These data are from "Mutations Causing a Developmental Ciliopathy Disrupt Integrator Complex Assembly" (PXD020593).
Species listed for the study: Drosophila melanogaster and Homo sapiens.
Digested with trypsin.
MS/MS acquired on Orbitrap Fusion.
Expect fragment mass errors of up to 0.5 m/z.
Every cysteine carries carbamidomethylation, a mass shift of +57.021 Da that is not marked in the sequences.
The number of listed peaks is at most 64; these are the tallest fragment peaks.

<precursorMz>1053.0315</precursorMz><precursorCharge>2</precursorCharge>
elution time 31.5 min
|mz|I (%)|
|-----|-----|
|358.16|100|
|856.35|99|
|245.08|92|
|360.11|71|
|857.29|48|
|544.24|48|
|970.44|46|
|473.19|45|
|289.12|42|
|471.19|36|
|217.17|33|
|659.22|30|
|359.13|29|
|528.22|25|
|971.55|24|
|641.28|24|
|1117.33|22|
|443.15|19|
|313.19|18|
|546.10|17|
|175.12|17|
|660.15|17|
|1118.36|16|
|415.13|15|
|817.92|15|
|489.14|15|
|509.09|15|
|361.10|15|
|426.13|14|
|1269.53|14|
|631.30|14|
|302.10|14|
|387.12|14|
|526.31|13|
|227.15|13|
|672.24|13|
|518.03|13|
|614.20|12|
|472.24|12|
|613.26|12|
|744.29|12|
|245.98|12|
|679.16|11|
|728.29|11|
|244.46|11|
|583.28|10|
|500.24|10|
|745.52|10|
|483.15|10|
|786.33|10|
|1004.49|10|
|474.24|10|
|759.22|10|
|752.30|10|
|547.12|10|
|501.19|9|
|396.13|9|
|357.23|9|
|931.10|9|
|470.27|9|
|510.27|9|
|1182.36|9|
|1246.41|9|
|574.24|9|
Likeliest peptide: LMLLMGLSEM[Oxidation]NPSQALANR (confident)
Mods: oxidation on M10; Chemical formula: C88H153N25O28S3; Monoisotopic mass: 2104.0479 Da; Precursor error: +0.3 ppm; Bonds covered: 15 of 18; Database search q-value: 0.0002; Observed mass: 2104.048 Da
Ion assignments:
  175.12 y1
  289.12 y2
  360.11 y3
  473.19 y4
  544.24 y5
  672.24 y6
  759.22 y7
  856.35 y8
  970.44 y9
  1246.41 y11
  752.30 y14 2+
  817.92 y15 2+
  931.10 y17 2+
  245.08 b2
  358.16 b3
  471.19 b4
  659.22 b6
  526.31 y5-H2O
  641.28 b6-H2O
  217.17 a2
  443.15 a4
  574.24 a5
  631.30 a6
  744.29 a7
  1117.33 y10 or b10-H2O
  359.13 b3 isotope
  361.10 y3 isotope
  472.24 b4 isotope
  474.24 y4 isotope
  660.15 b6 isotope
  857.29 y8 isotope
  971.55 y9 isotope